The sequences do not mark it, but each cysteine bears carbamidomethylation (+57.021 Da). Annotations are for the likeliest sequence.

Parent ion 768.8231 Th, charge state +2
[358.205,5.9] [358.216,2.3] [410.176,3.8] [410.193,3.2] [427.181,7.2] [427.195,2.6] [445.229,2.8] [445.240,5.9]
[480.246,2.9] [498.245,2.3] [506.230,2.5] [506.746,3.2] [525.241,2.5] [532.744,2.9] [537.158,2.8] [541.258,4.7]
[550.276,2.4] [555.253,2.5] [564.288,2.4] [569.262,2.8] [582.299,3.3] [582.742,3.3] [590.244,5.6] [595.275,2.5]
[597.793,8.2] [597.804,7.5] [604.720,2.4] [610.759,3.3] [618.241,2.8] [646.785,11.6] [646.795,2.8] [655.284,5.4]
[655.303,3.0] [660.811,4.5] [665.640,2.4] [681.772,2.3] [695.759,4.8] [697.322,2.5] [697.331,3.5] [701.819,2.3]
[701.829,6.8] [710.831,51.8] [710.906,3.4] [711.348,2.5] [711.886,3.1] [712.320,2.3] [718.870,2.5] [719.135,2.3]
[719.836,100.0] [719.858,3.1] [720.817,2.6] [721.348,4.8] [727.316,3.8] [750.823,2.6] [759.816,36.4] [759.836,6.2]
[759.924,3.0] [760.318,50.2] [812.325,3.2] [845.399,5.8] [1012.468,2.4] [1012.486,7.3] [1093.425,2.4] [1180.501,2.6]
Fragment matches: 358.205 -> y(3), 445.240 -> y(4), 582.299 -> y(5), 697.322 -> y(6), 1012.486 -> y(9), 506.746 -> y(9)²⁺, 590.244 -> y(10)²⁺, 646.785 -> y(11)²⁺, 695.759 -> b(12)²⁺, 564.288 -> y(5)-H2O, 541.258 -> y(10)-H3PO4²⁺, 597.804 -> y(11)-H3PO4²⁺, 655.303 -> y(12)-H3PO4²⁺, 427.181 -> b(4)-H3PO4, 595.275 -> b(6)-H3PO4, 719.836 -> parent-H3PO4²⁺, 759.816 -> parent-H2O²⁺, 760.318 -> parent-NH3²⁺, 655.284 -> internal PAFDHS
Candidates: {"EDLS(+79.97)PAFDHSPNK": "99%"}
Monoisotopic mass: 1535.6294 Da | Backbone bonds with an ion: 8 of 12 | Residues the ladder does not order: E1-D2, P5-F7, P11-N12

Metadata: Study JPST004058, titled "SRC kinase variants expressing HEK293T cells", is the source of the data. Material from Homo sapiens was analysed. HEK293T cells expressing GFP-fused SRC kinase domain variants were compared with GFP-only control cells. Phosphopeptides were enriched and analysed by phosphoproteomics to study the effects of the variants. Experimental condition: strain: HEK293T; material: cell lysate; extract: TiO2 phosphopeptide enrichment. Proteolysis: trypsin.